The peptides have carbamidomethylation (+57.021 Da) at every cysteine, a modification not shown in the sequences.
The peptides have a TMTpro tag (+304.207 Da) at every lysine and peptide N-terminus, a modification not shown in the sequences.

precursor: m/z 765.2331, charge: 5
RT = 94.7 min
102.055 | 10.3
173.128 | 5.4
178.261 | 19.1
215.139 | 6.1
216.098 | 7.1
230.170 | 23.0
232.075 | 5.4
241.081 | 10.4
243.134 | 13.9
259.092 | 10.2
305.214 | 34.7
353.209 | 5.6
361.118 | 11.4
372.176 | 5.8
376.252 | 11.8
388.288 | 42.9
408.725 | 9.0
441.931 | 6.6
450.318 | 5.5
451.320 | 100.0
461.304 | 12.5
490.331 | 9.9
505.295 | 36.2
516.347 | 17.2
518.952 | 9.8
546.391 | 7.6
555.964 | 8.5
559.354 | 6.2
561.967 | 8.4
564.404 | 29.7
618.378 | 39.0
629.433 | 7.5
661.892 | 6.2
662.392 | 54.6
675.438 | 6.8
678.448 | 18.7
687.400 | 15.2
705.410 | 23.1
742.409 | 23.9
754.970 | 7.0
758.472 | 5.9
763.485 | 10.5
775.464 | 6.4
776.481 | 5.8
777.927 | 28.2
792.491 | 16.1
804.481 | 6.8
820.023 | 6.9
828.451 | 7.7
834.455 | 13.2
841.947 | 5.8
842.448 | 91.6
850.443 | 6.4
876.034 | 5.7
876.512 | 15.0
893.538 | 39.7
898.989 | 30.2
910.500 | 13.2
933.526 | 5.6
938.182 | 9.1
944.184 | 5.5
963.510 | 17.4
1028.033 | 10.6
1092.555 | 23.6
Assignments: y1 (451.320), b10^2+ (842.448), b7^2+ (662.392), y5 (893.538), b3 (618.378), b2 (505.295), tag ion (305.214), b11^2+ (898.989), y2 (564.404), b9^2+ (777.927), b8^2+ (742.409), b14^2+ (1092.555), b4 (705.410), y3 (678.448), b12^2+ (963.510), y4 (792.491), b4-H2O (687.400), y5-NH3 (876.512), internal EL (243.134), b16^3+ (910.500), b5 (834.455), b1 (376.252), internal CAE (361.118), b13^2+ (1028.033), y8^2+ (763.485), internal EE-H2O (241.081), immonium E (102.055), internal EE (259.092), internal GK (490.331), y2-H2O (546.391), internal TN (216.098), y8-NH3^2+ (754.970), y9^2+ (820.023), internal ELK (675.438), internal EELK (804.481), y4-NH3 (775.464), internal EL-CO (215.139), internal ELE (372.176), internal ELKT (776.481), y10-NH3^2+ (876.034), b17^3+ (944.184), internal CA (232.075)
Match: AELSEGKCAELEEELKTVTNNLK, probability 0.99
Modifications: only the fixed ones
Formula: C141[13C]28H285N33[15N]8O54S
Calculated mass: 3821.1238 Da
Error: +1.4 ppm
Matched intensity: 78%
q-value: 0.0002
Source protein: Tropomyosin alpha-1 chain (Tpm1, P58771)
Protein positions: 183-205
Organism: Mus musculus
Observed mass: 3821.129 Da

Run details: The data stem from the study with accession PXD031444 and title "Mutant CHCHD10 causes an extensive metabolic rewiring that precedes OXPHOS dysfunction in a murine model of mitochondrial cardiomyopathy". The sample was sourced from Mus musculus. Recorded for this sample: material: heart. Digestion protease: trypsin. Fragmentation was carried out by HCD, with Orbitrap Fusion Lumos as the instrument.